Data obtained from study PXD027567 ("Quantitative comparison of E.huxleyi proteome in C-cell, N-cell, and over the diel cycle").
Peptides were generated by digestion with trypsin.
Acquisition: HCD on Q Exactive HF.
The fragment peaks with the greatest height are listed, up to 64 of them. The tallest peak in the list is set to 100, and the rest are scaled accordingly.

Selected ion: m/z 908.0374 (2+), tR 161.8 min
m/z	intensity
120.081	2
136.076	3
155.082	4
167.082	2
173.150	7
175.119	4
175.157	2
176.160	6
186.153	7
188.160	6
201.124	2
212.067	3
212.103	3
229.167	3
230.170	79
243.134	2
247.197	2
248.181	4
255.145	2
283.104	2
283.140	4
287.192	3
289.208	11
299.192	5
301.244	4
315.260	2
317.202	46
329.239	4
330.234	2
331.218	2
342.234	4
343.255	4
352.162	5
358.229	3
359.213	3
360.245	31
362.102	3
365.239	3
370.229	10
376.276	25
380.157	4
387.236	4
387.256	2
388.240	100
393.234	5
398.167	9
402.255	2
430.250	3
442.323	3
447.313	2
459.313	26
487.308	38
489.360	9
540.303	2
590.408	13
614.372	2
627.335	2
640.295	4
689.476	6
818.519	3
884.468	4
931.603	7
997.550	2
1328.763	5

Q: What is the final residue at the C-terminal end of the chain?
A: K (lysine).

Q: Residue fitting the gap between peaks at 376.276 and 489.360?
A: The distance between the peaks is 113.084, which fits the residue mass of leucine or isoleucine (L/I), 113.084.

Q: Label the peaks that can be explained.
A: 376.276 = y1+ | 489.360 = y2+ | 590.408 = y3+ | 689.476 = y4+ | 818.519 = y5+ | 931.603 = y6+ | 1328.763 = y11+ | 317.202 = b1+ | 388.240 = b2+ | 487.308 = b3+ | 884.468 = b8+ | 997.550 = b9+ | 370.229 = b2-H2O+ | 289.208 = a1+ | 360.245 = a2+ | 459.313 = a3+ | 155.082 = internal PG | 201.124 = internal VT | 212.103 = internal PGG | 243.134 = internal LE | 283.140 = internal PGGA | 398.167 = internal PGGAD | 230.170 = whole tag

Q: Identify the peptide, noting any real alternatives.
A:
1. (+229.16)-SAVPGGADLEVTLK(+229.16)	99%

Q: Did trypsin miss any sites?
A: No missed cleavages.

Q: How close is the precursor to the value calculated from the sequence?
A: The theoretical m/z is 908.0350, which gives an error of +2.6 ppm.

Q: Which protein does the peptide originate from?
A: Uncharacterized protein (EHUX00137_LOCUS11563, A0A7S3S166), residues 120 to 133; number of other genes with the same peptide: 4.

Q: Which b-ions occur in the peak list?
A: b1, b2, b3, b8 and b9.